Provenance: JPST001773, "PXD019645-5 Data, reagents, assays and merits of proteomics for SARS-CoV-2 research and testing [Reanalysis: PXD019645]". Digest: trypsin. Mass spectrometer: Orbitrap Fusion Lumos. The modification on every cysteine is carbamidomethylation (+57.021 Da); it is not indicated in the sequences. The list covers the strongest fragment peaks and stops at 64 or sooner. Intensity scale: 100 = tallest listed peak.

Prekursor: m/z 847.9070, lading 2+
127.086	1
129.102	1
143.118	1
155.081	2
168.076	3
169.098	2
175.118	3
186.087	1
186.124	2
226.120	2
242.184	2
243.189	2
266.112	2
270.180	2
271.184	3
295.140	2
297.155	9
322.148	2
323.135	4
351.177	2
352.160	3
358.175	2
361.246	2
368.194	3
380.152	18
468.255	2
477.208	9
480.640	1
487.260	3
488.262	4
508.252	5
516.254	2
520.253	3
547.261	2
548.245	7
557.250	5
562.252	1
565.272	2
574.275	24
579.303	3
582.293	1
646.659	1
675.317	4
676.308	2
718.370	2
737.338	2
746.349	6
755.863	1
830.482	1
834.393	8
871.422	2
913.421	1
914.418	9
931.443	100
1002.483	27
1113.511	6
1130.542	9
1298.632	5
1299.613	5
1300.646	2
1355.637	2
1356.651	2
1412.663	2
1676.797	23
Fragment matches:
y(8): 931.44
y(9): 1002.48
y(5): 574.28
b(5)-NH3: 380.15
int. PAQ: 297.16
y(8)-NH3: 914.42
b(6)-NH3: 477.21
y(10): 1130.54
y(7): 834.39
b(7)-NH3: 548.25
b(9)-H2O: 746.35
y(10)-NH3: 1113.51
int. PGGPAQ: 508.25
y(12): 1298.63
y(5)-NH3: 557.25
b(8)-H2O: 675.32
b(4)-NH3: 323.14
y(1): 175.12
b(2)-H2O: 168.08
int. PAQA: 368.19
y(13) isotope: 1356.65
b(3)-NH3: 266.11
b(7): 565.27
y(14): 1412.66
int. PPY: 358.18
b(8)-NH3: 676.31
int. GPA: 226.12
y(13): 1355.64
b(4)-H2O: 322.15
y(6): 737.34
int. GP: 155.08
b(7)-H2O: 547.26
int. PA: 169.10
b(2): 186.09
int. GP-CO: 127.09
Rank 1: QGPGGPAQAPPYPGMNR
Probability: 0.99
PTMs: none; Elemental formula: C73H111N23O22S; Calculated mass: 1693.7995 Da; Backbone bonds with an ion: 11 of 16; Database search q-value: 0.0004; Observed mass: 1693.799 Da; Residues whose order the peaks leave open: Q1-G2, P6-A7, P13-N16